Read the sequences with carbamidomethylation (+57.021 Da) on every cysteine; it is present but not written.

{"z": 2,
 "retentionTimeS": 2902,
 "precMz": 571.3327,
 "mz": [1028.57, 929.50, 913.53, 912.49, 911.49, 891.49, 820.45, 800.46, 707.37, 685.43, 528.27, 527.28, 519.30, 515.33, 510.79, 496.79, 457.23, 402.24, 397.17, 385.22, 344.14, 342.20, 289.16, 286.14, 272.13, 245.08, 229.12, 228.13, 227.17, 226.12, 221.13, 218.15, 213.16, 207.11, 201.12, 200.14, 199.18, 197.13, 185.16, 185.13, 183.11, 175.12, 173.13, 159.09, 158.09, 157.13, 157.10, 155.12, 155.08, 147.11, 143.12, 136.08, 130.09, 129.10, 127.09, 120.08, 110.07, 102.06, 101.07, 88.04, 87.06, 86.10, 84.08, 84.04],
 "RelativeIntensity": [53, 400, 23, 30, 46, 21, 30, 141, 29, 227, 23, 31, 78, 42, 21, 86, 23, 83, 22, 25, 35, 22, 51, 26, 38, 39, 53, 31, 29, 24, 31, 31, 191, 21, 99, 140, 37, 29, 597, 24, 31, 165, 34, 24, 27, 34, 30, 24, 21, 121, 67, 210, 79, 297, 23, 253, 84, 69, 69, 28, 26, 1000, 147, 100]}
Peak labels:
| m/z | ion |
|---|---|
| 84.04 | imm(E-H2O) |
| 86.10 | imm(L/I) |
| 87.06 | imm(N) |
| 88.04 | imm(D) |
| 102.06 | imm(E) |
| 158.09 | y1-NH3 |
| 175.12 | y1 |
| 185.16 | a2 |
| 199.18 | internal II-CO |
| 200.14 | internal IN-CO |
| 201.12 | internal VE-CO |
| 213.16 | b2 |
| 227.17 | internal II |
| 228.13 | internal IN |
| 229.12 | internal VE |
| 245.08 | internal ED |
| 272.13 | y2-NH3 |
| 286.14 | internal DLG |
| 289.16 | y2 |
| 342.20 | b3 |
| 344.14 | internal VED |
| 385.22 | y3-NH3 |
| 402.24 | y3 |
| 457.23 | b4 |
| 515.33 | y4 |
| 685.43 | y6 |
| 800.46 | y7 |
| 911.49 | y8-H2O |
| 929.50 | y8 |
| 1028.57 | y9 |
Top hit: LVEDLGIINR
Probability: 0.99
Not ruled out: n/a
Molecular formula: C50H88N14O16
Calculated monoisotopic mass: 1140.6503 Da
Precursor mass error: +0.5 ppm
Explained intensity: 65%
Backbone bonds with an ion: 8 of 9
Source protein: Dihydroorotate dehydrogenase (quinone), mitochondrial (PTTT1_LOCUS23700, A0A8J9TME6)
Taxon: Phaeodactylum tricornutum

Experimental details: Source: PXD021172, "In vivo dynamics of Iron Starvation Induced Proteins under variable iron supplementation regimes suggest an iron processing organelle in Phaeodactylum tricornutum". The biological source of the sample is Phaeodactylum tricornutum. The protease used was trypsin. The spectra were recorded on Q Exactive Plus.